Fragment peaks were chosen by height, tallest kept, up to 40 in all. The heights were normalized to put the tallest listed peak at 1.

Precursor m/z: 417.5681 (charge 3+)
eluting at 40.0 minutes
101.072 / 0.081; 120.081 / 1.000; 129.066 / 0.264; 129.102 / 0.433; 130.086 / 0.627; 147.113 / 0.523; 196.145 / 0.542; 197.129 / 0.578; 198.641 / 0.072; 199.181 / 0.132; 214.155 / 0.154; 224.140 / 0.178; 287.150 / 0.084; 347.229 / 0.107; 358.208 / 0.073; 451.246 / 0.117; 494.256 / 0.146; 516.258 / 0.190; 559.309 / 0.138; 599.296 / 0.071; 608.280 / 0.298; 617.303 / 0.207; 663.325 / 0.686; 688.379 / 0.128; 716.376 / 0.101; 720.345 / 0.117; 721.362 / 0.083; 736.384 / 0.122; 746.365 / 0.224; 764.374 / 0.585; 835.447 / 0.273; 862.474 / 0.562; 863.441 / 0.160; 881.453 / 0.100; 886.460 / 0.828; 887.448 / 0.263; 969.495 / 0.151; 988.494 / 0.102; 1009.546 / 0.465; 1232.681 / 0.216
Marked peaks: y_1 +K at 147.113; y_3 +TV at 347.229; y_5 +PD at 559.309; y_6^2 +R at 358.208; y_7 +F at 862.474; y_8 +F at 1009.546; y_1-H2O at 129.102; y_1-NH3 at 130.086; b_2-H2O at 224.140; b_7-H2O at 886.460; b_7-NH3 at 887.448; b_8-NH3 at 988.494; b_8-H2O^2 at 494.256; a_1 at 101.072; a_2 at 214.155; int(FFR) at 451.246; int(FRPD) at 516.258; immonium F at 120.081
Ranked matches:
#1 QIFFRPDTVK (0.99)
PTMs: none; Chemical formula: C59H91N15O15; Theoretical neutral mass: 1249.6819 Da; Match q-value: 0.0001; Neutral mass: 1249.682 Da; Order not fixed by the main ion series: Q1-I2, P6-D7, T8-V9

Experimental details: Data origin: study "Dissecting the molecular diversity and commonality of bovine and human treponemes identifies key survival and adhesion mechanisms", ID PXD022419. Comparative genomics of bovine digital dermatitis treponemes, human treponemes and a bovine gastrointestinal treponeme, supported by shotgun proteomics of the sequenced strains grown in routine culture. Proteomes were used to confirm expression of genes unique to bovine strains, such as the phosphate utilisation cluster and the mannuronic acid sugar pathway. The sample: organism: Treponema phagedenis; material: cell pellet. The proteins underwent trypsin digestion. The spectra were recorded on Q Exactive.